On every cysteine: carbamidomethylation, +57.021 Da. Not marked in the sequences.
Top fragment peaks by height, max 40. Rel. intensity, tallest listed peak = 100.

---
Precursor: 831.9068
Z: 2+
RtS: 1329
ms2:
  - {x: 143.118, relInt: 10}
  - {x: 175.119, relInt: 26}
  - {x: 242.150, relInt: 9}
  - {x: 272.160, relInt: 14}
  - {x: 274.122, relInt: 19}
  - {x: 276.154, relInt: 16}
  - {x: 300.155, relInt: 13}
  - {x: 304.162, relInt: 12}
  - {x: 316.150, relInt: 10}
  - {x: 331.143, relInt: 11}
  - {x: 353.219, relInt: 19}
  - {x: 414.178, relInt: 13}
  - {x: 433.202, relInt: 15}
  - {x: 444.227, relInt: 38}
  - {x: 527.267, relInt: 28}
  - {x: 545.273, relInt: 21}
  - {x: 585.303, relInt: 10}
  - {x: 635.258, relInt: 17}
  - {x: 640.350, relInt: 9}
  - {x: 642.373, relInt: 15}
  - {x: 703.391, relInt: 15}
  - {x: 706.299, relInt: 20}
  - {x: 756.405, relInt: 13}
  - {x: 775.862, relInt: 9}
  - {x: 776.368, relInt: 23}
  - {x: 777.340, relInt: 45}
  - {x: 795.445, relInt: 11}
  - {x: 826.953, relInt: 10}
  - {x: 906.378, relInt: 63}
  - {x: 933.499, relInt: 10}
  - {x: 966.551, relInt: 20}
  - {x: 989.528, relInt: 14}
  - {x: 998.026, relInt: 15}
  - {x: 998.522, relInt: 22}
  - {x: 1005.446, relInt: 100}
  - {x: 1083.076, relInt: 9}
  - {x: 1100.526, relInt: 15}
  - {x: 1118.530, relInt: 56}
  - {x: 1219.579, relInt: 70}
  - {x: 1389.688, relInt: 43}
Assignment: [+42.0106]-ICKTIVEAASDEER 55%; alternatively ICK[+42.0106]TIVEAASDEER 45%
Protein's organism: Homo sapiens
Measured neutral mass: 1661.799 Da
Assignments (first sequence): 175.119: y1 | 300.155: internal VEA | 304.162: y2 | 433.202: y3 | 444.227: b3 | 527.267: b4-18 | 545.273: b4 | 635.258: y5 | 640.350: b5-18 | 706.299: y6 | 777.340: y7 | 906.378: y8 | 1005.446: y9 | 1100.526: y10-18 | 1118.530: y10 | 1219.579: y11

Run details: The sample under study is from Homo sapiens. A COFRADIC protocol is applied to enrich ubiquitinated peptides from a native human Jurkat cell lysate and map endogenous ubiquitination sites without tagged ubiquitin or remnant antibodies. A single lysate was processed and its COFRADIC fractions were analysed separately by LC-MS/MS. Sample conditions: run type: fraction series; strain: Jurkat; material: cell lysate; extract: ubiquitinated peptides (COFRADIC enrichment); method: Q Exactive. Enzyme: trypsin. Fragmentation mode: HCD.